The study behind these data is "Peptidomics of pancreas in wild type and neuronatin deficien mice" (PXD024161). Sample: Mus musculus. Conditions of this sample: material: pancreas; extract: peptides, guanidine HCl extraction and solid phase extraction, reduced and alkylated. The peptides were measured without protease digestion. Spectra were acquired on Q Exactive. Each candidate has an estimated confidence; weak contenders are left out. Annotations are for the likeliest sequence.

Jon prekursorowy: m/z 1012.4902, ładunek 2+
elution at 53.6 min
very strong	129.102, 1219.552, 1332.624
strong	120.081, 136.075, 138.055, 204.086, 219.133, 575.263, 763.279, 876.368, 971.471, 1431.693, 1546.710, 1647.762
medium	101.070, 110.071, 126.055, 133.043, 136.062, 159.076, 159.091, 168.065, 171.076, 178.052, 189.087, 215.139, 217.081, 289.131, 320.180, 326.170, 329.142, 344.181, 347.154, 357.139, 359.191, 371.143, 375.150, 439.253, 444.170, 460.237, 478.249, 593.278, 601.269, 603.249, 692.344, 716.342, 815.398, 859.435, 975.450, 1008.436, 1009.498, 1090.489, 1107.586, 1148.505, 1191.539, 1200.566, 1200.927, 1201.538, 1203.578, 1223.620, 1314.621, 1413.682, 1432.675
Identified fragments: y2 +SL (219.13), y3 +T (320.18), y5 +TG (478.25), y6 +D (593.28), y7 +V (692.34), b3 +ELT (344.18), b8 (859.44), b10 +C(cam)E (1148.51), b11 +A (1219.55), b12 +I (1332.62), b13 +V (1431.69), b13²⁺ (716.34), b14 +D (1546.71), b15 +T (1647.76), y4-H2O (359.19), y5-H2O (460.24), y6-H2O (575.26), b3-H2O (326.17), b4-H2O (439.25), b11-H2O (1201.54), b11-H2O²⁺ (601.27), b12-H2O (1314.62), b13-H2O (1413.68), a2 (215.14), a11 (1191.54), internal TG (159.08), internal TS-H2O (171.08), internal TS (189.09), internal DT (217.08), internal C(cam)K (289.13), internal TGTS (347.15), internal DTGT (375.15), immonium C(cam) (133.04)
Candidates, best first:
1. ELTLC(cam)KGGC(cam)EAIVDTGTSL [near certain, 99%]
Modified residues: carbamidomethylation on C5 and carbamidomethylation on C9
Molecular formula: C83H142N22O32S2
Theoretical neutral mass: 2022.9602 Da
Mass error: +2.8 ppm
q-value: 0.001
Neutral mass: 2022.966 Da